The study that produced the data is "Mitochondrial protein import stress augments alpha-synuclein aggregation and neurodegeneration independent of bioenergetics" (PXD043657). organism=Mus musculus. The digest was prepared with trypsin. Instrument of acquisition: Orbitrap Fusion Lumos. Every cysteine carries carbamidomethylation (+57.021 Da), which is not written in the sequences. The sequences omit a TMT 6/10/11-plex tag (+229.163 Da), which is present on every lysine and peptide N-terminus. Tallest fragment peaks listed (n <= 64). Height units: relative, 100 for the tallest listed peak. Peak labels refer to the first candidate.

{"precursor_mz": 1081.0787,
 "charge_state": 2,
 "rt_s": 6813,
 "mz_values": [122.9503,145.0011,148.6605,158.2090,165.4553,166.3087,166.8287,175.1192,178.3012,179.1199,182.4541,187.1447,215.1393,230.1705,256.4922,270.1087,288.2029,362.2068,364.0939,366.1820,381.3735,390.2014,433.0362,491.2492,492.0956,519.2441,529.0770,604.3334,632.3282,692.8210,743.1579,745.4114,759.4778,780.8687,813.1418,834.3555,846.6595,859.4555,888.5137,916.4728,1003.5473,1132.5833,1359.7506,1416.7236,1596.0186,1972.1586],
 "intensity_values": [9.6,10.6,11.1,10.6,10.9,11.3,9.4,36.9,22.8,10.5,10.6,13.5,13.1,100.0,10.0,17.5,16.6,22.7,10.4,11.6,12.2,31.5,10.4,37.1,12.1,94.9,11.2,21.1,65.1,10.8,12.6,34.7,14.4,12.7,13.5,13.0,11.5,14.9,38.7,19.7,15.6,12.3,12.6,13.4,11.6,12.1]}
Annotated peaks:
175.1192 → y1
288.2029 → y2
759.4778 → y7
888.5137 → y8
1003.5473 → y9
1132.5833 → y10
1416.7236 → y13
390.2014 → b1
519.2441 → b2
632.3282 → b3
745.4114 → b4
859.4555 → b5
916.4728 → b6
362.2068 → a1
491.2492 → a2
604.3334 → a3
187.1447 → LT-CO internal
215.1393 → LT internal
230.1705 → cleaved tag
Call: CELINGIEDESVALTLR
Match confidence: confident, 99%
Monoisotopic mass: 2160.1299 Da; Cleavages seen: 12 of 16; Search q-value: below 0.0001; Source protein: Hyaluronan and proteoglycan link protein 2 (Hapln2, Q9ESM3); Residues: 129-145; Species: Mus musculus; Order not shown by the fragments: S11-T15